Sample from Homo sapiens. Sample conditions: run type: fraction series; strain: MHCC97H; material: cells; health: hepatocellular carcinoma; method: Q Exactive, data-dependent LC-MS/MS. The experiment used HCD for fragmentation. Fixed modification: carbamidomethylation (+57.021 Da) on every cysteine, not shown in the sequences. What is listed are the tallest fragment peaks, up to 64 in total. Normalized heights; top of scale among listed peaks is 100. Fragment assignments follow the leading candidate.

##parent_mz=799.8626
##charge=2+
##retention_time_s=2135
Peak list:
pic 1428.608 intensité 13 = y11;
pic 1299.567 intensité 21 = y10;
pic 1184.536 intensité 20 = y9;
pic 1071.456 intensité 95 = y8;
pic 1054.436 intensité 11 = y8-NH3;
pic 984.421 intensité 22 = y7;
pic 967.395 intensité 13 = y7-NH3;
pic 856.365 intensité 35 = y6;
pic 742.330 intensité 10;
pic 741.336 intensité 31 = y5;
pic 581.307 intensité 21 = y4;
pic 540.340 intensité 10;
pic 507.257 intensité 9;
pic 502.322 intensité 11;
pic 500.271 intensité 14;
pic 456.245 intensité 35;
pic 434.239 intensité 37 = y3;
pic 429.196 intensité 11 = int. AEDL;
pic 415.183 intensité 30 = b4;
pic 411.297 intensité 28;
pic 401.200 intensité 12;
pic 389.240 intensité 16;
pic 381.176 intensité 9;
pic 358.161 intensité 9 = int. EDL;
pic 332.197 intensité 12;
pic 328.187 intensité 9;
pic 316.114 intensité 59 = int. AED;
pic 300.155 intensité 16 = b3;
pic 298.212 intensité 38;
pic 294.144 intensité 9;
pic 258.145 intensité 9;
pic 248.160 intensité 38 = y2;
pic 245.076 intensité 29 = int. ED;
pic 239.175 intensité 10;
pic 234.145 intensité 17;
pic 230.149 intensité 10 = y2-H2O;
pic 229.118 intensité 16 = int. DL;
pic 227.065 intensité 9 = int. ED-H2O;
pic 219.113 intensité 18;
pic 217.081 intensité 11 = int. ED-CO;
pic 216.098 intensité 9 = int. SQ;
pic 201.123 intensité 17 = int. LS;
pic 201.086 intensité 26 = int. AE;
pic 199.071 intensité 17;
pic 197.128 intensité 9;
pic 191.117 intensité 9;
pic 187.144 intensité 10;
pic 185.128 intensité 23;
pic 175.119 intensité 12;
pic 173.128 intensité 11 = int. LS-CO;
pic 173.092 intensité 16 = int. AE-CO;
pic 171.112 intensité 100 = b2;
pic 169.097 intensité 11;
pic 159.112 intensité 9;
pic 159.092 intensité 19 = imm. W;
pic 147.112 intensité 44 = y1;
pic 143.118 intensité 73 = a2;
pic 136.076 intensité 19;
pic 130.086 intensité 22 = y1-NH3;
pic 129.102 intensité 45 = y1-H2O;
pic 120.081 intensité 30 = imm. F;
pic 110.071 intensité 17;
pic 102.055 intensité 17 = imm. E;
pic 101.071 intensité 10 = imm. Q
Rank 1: VAEDLSQDCFWTK, probability 99%
Calculated mass: 1597.7083 Da | Bonds covered: 11 of 12 | Observed mass: 1597.711 Da | Order not fixed by the main ion series: V1-A2